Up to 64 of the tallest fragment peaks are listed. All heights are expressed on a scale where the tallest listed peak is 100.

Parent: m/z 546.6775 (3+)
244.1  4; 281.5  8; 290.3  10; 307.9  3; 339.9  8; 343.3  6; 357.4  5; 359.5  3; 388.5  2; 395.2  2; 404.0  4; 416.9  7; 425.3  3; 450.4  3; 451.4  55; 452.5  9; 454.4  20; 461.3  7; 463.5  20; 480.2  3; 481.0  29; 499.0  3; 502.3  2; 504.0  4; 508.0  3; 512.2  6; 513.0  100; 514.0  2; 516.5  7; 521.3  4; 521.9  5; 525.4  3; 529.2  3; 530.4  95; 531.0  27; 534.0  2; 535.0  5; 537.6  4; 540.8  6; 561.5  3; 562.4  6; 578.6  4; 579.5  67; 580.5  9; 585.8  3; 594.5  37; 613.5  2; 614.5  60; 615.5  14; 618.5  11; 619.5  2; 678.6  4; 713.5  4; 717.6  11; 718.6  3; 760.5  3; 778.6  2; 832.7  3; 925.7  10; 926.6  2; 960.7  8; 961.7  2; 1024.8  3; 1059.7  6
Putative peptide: [TMTpro]-SLIVDQVQK[TMTpro]
Certainty: 0.99
Theoretical neutral mass: 1637.0009 Da
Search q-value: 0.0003
Protein match: RecQ-like DNA helicase BLM (BLM, P54132)
Residues: 718-726
Species: Homo sapiens
Neutral mass: 1637.011 Da
Residues whose order the peaks leave open: S1-I3
Marked peaks: 290.3 (y2^2); 359.5 (b4^2); 404.0 (y4^2); 416.9 (b5^2); 451.4 (y1); 452.5 (y1+i); 461.3 (y5^2); 481.0 (b6^2); 530.4 (b7^2); 561.5 (y2-H2O); 562.4 (y2-NH3); 579.5 (y2); 580.5 (y2+i); 594.5 (b8^2); 618.5 (b3); 619.5 (b3+i); 678.6 (y3); 717.6 (b4); 718.6 (b4+i); 832.7 (b5); 960.7 (b6); 961.7 (b6+i); 1059.7 (b7)

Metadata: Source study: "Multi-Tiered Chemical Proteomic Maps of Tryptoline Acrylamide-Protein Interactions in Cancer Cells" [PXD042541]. Sample from Homo sapiens. Recorded for this sample: strain: Ramos; material: cells. Digest: trypsin. Method used for fragmentation: CID. MS2 resolution: low (0.5 m/z tolerance).